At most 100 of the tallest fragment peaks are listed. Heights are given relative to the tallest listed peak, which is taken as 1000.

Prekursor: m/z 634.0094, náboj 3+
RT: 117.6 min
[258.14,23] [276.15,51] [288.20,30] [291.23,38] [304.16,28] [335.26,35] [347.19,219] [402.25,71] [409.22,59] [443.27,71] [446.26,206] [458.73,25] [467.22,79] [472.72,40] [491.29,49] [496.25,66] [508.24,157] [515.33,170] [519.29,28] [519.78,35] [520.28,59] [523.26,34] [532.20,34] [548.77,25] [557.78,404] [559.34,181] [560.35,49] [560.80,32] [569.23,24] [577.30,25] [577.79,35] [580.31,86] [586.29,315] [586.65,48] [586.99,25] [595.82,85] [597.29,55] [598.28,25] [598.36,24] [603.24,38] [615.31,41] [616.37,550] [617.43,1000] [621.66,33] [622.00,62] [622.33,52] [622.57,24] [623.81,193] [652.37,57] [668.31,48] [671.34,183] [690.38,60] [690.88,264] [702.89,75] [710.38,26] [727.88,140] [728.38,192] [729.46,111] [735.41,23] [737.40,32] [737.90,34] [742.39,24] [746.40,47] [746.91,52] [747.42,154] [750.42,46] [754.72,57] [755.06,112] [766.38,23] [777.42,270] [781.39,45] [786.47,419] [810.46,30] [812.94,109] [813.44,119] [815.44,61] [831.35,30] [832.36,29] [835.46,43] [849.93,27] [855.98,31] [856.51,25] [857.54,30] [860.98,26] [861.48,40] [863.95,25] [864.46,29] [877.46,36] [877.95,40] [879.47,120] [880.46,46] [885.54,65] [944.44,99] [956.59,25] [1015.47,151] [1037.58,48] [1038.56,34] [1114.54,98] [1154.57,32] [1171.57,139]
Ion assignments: y(2)+ = 276.15, y(3)+ = 347.19, y(4)+ = 446.26, y(5)+ = 559.34, y(6)+ = 616.37, y(7)+ = 729.46, y(8)+ = 786.47, y(9)+ = 885.54, y(9)++ = 443.27, y(10)+ = 956.59, y(15)++ = 750.42, y(17)++ = 879.47, y(17)+++ = 586.65, b(5)+ = 532.20, b(6)+ = 603.24, b(8)+ = 831.35, b(9)+ = 944.44, b(10)+ = 1015.47, b(11)+ = 1114.54, b(12)+ = 1171.57, y(2)-H2O+ = 258.14, y(6)-H2O+ = 598.36
Ranked matches:
  AAEEMADLLAVGLGLVAEK (99%)
Chemical formula: C83H142N20O28S; Calculated monoisotopic mass: 1899.0023 Da; Mass error: +2.1 ppm; Cleavages seen: 14 of 18; Observed mass: 1899.006 Da

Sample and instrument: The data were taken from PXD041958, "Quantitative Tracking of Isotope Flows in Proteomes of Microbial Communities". Enzyme: trypsin. The peptide ions were fragmented by CID; the mass spectrometer was LTQ Orbitrap Velos.